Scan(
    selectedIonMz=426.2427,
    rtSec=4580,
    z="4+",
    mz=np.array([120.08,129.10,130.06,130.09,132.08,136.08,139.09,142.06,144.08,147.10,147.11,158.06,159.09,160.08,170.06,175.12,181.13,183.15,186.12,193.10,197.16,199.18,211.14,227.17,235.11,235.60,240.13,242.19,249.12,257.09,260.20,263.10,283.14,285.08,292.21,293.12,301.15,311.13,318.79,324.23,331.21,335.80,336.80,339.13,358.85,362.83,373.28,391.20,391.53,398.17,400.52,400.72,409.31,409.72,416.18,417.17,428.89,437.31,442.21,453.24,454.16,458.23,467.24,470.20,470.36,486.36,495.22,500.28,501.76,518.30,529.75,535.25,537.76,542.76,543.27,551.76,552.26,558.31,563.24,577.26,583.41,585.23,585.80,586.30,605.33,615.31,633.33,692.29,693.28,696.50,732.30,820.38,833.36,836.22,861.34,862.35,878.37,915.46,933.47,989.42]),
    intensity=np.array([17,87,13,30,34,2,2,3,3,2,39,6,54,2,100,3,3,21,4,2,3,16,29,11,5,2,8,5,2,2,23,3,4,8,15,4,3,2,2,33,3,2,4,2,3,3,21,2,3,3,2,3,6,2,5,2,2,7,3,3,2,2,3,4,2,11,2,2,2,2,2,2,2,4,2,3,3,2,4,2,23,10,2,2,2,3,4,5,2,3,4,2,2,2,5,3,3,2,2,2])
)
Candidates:
#1 WDGKDFEKLPLLIK [99%]
Modified residues: none
Elemental formula: C82H128N18O21
Calculated mass: 1700.9501 Da
Intensity explained: 51%
Bonds covered: 7 of 13
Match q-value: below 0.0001
Species: Nitrospira moscoviensis
Measured neutral mass: 1700.942 Da
Residues whose order the peaks leave open: W1-E7
Identified fragments: [(120.08, "imm F"), (129.10, "y1-H2O+"), (130.09, "y1-NH3+"), (147.11, "y1+"), (159.09, "imm W"), (235.60, "b4-NH3++"), (242.19, "y2-H2O+"), (260.20, "y2+"), (292.21, "y5++"), (293.12, "b5-NH3++"), (301.15, "DGK internal"), (324.23, "LPL internal"), (373.28, "y3+"), (391.20, "KDF internal"), (416.18, "DGKD internal"), (437.31, "LPLL internal"), (470.20, "b4-NH3+"), (486.36, "y4+"), (495.22, "b8-NH3++"), (518.30, "FEKL internal"), (551.76, "b9-NH3++"), (552.26, "b9-NH3++ 13C"), (583.41, "y5+"), (585.23, "b5-NH3+"), (696.50, "y6+"), (732.30, "b6-NH3+"), (861.34, "b7-NH3+"), (878.37, "b7+"), (989.42, "b8-NH3+")]

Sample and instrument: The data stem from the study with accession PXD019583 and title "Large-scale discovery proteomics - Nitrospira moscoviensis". Sample source (organism): Nitrospira moscoviensis. Recorded for this sample: run type: fraction series; strain: M-1; genome: NZ_CP011801.1; material: cells; medium: NOB mineral salts medium with nitrite; setting: membrane bioreactor, steady state; extract: soluble protein fraction, high pH reversed-phase fractionated; fraction: high pH fraction 6. Protease used: trypsin. Data acquired on Q Exactive.